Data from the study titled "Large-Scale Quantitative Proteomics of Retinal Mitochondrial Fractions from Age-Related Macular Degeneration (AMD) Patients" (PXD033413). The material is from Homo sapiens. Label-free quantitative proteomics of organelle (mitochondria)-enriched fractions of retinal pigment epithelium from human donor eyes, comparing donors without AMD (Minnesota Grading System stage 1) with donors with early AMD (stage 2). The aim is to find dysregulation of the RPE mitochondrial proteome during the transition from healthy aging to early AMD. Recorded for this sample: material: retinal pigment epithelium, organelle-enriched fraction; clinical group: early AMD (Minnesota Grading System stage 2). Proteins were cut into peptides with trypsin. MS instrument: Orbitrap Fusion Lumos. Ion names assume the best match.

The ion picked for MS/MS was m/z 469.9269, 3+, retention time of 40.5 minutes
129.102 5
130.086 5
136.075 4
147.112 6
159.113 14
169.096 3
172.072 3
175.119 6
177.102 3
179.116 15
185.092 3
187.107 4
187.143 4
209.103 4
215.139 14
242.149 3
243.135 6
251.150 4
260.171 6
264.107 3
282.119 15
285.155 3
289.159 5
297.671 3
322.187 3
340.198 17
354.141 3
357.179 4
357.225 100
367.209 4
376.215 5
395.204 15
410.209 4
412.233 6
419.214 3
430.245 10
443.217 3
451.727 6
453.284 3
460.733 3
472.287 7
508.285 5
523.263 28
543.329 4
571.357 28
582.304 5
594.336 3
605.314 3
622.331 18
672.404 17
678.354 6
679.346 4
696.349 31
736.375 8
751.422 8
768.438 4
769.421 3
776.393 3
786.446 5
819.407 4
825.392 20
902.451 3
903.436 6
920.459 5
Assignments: 357.23: y3 | 523.26: b5 | 571.36: y5 | 622.33: b6 | 672.40: y6 | 340.20: y3-NH3 | 282.12: b3 | 395.20: b4 | 179.12: y3²⁺ | 215.14: internal TL | 736.38: b7 | 260.17: y2 | 786.45: y7 | 920.46: b9-H2O | 410.21: b8-H2O²⁺ | 367.21: a4 | 251.15: internal HL | 768.44: y7-H2O | 819.41: b8-H2O | 187.14: internal TL-CO | 242.15: internal LQ | 419.21: b8²⁺ | 594.34: a6 | 460.73: b9-H2O²⁺ | 264.11: b3-H2O | 769.42: y7-NH3 | 169.10: internal PA | 453.28: y4-NH3
Candidate sequences:
  SGHLQVNTTLPAR[Methyl], probability 0.75
Measured neutral mass: 1406.759 Da